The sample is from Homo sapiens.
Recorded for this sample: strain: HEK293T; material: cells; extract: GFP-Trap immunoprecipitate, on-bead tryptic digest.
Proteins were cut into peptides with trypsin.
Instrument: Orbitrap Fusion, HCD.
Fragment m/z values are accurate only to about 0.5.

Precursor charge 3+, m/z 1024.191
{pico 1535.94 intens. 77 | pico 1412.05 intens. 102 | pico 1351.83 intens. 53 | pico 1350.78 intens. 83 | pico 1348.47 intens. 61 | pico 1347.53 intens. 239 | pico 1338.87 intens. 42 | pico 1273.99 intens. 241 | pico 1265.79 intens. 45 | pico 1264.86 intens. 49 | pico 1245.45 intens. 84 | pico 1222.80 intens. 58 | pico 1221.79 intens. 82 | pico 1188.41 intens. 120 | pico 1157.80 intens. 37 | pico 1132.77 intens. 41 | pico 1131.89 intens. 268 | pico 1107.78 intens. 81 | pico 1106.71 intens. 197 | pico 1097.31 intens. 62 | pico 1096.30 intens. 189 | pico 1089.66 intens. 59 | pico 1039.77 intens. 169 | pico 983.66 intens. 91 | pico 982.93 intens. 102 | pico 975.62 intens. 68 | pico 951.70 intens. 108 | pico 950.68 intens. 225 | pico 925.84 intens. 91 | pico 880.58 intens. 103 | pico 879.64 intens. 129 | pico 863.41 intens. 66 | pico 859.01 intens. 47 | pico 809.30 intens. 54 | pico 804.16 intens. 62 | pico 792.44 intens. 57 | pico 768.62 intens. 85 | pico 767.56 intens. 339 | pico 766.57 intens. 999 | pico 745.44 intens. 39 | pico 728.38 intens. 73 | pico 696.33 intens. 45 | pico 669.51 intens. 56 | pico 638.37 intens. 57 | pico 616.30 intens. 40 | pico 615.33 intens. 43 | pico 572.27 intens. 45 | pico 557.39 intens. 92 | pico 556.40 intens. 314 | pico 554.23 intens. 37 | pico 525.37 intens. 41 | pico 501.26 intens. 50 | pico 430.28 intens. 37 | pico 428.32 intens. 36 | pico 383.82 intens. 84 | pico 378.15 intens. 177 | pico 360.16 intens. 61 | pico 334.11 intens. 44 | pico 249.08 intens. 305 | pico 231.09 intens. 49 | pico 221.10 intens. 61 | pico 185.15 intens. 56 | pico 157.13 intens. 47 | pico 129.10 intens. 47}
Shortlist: {"M(ox)TEFGNLALIDQDAGQEDGVAIPLPGVRK": "99%"}
PTMs: oxidation on M1 | Chemical formula: C133H216N36O45S | Theoretical neutral mass: 3069.5441 Da | Bonds covered: 18 of 28 | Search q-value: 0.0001 | Protein: Periodic tryptophan protein 2 homolog (PWP2, Q15269) | Position in protein: 663-691 | Protein's organism: Homo sapiens
Identified fragments: {"556.40": "y_5", "669.51": "y_6 +L", "766.57": "y_7 +P", "383.82": "y_7²⁺", "879.64": "y_8 +I", "950.68": "y_9 +A", "1106.71": "y_11 +GV", "1221.79": "y_12 +D", "1350.78": "y_13 +E", "1535.94": "y_15 +GQ", "804.16": "y_16²⁺ +A", "1039.77": "y_20²⁺", "1096.30": "y_21²⁺ +L", "1131.89": "y_22²⁺ +A", "1188.41": "y_23²⁺ +L", "1245.45": "y_24²⁺ +N", "1273.99": "y_25²⁺ +G", "1347.53": "y_26²⁺ +F", "1412.05": "y_27²⁺ +E", "249.08": "b_2 +M(ox)T", "378.15": "b_3 +E", "696.33": "b_6 +FGN", "809.30": "b_7 +L", "129.10": "y_1-H2O", "1264.86": "y_25-H2O²⁺", "231.09": "b_2-H2O", "360.16": "b_3-H2O", "863.41": "b_8-NH3", "221.10": "a_2", "925.84": "y_18²⁺ or b_17²⁺", "982.93": "b_18²⁺ or y_19²⁺", "557.39": "y_5+i", "767.56": "y_7+i", "951.70": "y_9+i", "1107.78": "y_11+i", "1222.80": "y_12+i", "1351.83": "y_13+i"}